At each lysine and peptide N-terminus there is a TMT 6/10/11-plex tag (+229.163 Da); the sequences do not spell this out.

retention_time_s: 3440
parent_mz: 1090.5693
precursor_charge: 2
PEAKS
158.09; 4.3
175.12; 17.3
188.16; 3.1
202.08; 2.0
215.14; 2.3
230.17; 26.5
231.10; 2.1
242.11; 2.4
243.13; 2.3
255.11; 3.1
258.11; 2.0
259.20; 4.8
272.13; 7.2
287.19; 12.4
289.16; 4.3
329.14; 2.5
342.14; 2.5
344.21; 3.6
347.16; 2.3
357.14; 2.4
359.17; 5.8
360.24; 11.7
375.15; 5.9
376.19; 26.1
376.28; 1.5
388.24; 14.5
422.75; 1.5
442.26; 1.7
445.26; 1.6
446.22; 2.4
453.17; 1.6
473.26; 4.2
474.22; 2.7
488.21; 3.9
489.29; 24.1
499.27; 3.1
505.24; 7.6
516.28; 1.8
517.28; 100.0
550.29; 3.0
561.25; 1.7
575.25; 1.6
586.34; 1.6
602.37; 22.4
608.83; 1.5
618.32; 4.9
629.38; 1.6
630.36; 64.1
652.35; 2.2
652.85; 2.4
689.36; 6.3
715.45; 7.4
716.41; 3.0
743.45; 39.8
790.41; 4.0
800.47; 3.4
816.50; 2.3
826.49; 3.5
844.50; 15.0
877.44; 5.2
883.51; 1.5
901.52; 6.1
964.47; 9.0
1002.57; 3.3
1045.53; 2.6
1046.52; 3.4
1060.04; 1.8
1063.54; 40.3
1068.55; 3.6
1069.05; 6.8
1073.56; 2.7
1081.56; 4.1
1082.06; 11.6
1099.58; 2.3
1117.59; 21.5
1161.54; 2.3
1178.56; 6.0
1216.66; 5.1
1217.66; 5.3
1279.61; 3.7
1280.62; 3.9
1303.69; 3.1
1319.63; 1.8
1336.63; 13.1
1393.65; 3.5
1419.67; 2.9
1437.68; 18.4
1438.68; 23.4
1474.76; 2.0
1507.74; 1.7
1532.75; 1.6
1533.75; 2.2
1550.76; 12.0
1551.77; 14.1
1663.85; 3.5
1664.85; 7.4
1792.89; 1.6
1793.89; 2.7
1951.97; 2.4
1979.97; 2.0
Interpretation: GTEIITGTDVSSTAIESNR
P(correct): 99%
Modifications: only the fixed ones; Formula: C87[13C]4H155N24[15N]O36; Explained intensity: 88%; Bonds covered: 18 of 18; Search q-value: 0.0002; Organism: Drosophila melanogaster
Fragment ions:
| m/z | ion |
|---|---|
| 158.09 | y1-17 |
| 175.12 | y1 |
| 202.08 | int(SN) |
| 215.14 | int(IT) |
| 230.17 | whole tag |
| 231.10 | int(TE) |
| 243.13 | int(EI) |
| 259.20 | a1 |
| 272.13 | y2-17 |
| 287.19 | b1 |
| 289.16 | y2 |
| 347.16 | int(SSTA) |
| 359.17 | y3-17 |
| 360.24 | a2 |
| 375.15 | int(TGTD) |
| 376.19 | y3 |
| 388.24 | b2 |
| 474.22 | y9-17^2+ |
| 488.21 | y4-17 |
| 489.29 | a3 |
| 499.27 | b3-18 |
| 505.24 | y4 |
| 517.28 | b3 |
| 602.37 | a4 |
| 618.32 | y5 |
| 630.36 | b4 |
| 689.36 | y6 |
| 715.45 | a5 |
| 743.45 | b5 |
| 790.41 | y7 |
| 816.50 | a6 |
| 826.49 | b6-18 |
| 844.50 | b6 |
| 877.44 | y8 |
| 883.51 | b7-18 |
| 901.52 | b7 |
| 964.47 | y9 |
| 1002.57 | b8 |
| 1045.53 | y10-18 |
| 1046.52 | y10-18 isotope |
| 1063.54 | y10 |
| 1081.56 | precursor-18^2+ |
| 1082.06 | precursor-17^2+ |
| 1099.58 | b9-18 |
| 1117.59 | b9 |
| 1161.54 | y11-17 |
| 1178.56 | y11 |
| 1216.66 | b10 |
| 1217.66 | b10 isotope |
| 1279.61 | y12 |
| 1280.62 | y12 isotope |
| 1303.69 | b11 |
| 1336.63 | y13 |
| 1419.67 | y14-18 |
| 1437.68 | y14 |
| 1438.68 | y14 isotope |
| 1532.75 | y15-18 |
| 1533.75 | y15-18 isotope |
| 1550.76 | y15 |
| 1551.77 | y15 isotope |
| 1663.85 | y16 |
| 1792.89 | y17 |
| 1793.89 | y17 isotope |

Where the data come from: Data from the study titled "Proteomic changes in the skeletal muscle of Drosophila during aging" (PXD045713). Species sampled: Drosophila melanogaster. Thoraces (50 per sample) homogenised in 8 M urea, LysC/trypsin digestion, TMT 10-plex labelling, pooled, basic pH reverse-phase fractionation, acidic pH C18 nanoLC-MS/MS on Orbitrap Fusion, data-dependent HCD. The sample was digested using trypsin. Setup: Orbitrap Fusion, HCD.